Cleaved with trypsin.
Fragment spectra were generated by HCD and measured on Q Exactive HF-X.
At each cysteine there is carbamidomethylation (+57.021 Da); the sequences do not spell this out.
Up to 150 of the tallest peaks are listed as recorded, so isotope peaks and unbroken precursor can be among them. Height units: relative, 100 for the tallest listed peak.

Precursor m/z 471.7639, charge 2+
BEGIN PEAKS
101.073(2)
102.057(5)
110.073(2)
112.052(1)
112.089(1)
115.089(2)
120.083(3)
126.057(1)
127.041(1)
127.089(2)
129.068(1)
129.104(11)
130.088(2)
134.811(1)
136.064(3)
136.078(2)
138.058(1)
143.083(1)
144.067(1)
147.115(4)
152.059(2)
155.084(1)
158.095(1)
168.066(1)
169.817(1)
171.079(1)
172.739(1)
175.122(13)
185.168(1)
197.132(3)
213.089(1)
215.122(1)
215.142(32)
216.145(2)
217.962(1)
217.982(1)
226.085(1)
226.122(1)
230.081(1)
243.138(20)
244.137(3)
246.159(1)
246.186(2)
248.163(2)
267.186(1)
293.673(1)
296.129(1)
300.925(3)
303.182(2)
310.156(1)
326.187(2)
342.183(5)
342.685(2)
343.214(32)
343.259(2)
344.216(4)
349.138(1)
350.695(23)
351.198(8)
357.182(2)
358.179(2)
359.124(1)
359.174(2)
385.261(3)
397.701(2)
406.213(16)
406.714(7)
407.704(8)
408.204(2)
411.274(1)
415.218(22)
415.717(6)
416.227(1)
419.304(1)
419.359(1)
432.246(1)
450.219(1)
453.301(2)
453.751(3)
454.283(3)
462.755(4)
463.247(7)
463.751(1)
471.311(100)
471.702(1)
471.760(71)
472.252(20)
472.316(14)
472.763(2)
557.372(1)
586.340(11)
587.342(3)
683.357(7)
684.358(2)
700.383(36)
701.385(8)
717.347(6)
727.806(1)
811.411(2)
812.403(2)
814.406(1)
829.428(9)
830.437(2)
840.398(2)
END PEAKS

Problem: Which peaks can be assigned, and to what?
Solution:
| m/z | ion |
|---|---|
| 471.760 | parent^2 |
| 700.383 | y6 |
| 215.142 | a2 |
| 343.214 | y3 |
| 350.695 | y6^2 |
| 415.218 | y7^2 |
| 243.138 | b2 |
| 406.213 | y7-18^2 |
| 175.122 | y1 |
| 586.340 | y5 |
| 829.428 | y7 |
| 701.385 | y6+i |
| 351.198 | y6^2+i |
| 463.247 | parent-17^2 |
| 683.357 | y6-17 |
| 406.714 | y7-18^2+i |
| 415.717 | y7^2+i |
| 102.057 | immonium E |
| 342.183 | y6-17^2 |
| 344.216 | y3+i |
| 462.755 | parent-18^2 |
| 454.283 | y4-17 |
| 587.342 | y5+i |
| 812.403 | y7-17 |
| 830.437 | y7+i |
| 216.145 | a2+i |
| 326.187 | y3-17 |
| 357.182 | b3 |
| 453.301 | y4-18 |
| 811.411 | y7-18 |
| 358.179 | internal NDK |
| 342.685 | y6-17^2+i |
| 684.358 | y6-17+i |
| 230.081 | internal ND |
| 246.159 | y2 |
| 158.095 | y1-17 |
| 293.673 | y5^2 |
| 463.751 | parent-17^2+i |
| 359.124 | internal END |
| 112.089 | immonium R-17 |

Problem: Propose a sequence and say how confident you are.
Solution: LENDKPAR (near certain, 99%)

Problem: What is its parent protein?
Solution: Ribosome-binding ATPase YchF (engD, A0A1D2KFK5, Brochothrix thermosphacta), residues 172 to 179.

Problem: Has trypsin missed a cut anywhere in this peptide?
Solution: No site was missed.